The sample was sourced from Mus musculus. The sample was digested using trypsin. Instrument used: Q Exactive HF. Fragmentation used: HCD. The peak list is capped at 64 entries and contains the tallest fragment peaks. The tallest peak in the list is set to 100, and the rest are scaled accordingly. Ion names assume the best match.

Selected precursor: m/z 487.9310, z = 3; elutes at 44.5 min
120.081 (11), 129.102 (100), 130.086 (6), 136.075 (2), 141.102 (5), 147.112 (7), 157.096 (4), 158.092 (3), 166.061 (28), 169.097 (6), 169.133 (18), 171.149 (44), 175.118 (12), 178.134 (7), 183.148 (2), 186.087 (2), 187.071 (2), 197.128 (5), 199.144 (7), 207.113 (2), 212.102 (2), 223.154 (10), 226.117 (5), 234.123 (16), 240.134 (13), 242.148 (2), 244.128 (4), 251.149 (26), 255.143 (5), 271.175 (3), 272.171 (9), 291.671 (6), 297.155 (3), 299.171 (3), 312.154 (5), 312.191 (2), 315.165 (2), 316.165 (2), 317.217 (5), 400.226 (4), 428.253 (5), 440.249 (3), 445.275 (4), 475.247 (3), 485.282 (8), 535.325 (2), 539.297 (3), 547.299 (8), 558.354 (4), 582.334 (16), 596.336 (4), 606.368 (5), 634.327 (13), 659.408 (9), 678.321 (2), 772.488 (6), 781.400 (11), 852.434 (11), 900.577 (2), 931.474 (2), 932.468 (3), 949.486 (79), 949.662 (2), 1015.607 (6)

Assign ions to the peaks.
175.118	y(1)
272.171	y(2)
400.226	y(3)
547.299	y(4)
634.327	y(5)
781.400	y(6)
852.434	y(7)
949.486	y(8)
475.247	y(8) 2+
539.297	y(9) 2+
199.144	b(2)
158.092	y(1)-NH3
255.143	y(2)-NH3
931.474	y(8)-H2O
932.468	y(8)-NH3
171.149	a(2)
297.155	int. GEK-H2O
315.165	int. GEK
316.165	int. PAF
678.321	int. PAFSFQ
120.081	imm. F

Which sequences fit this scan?
VVGEKPAFSFQPR
Confidence: 99%
Competing matches: nothing close
Probably mixed in: IHPVDKLTIQGLK, charge 3, m/z 487.96; its peaks: y(1) 147.112, b(2) 251.149, y(3) 317.217, y(4) 445.275, y(6) 659.408, y(7) 772.488, y(9) 1015.607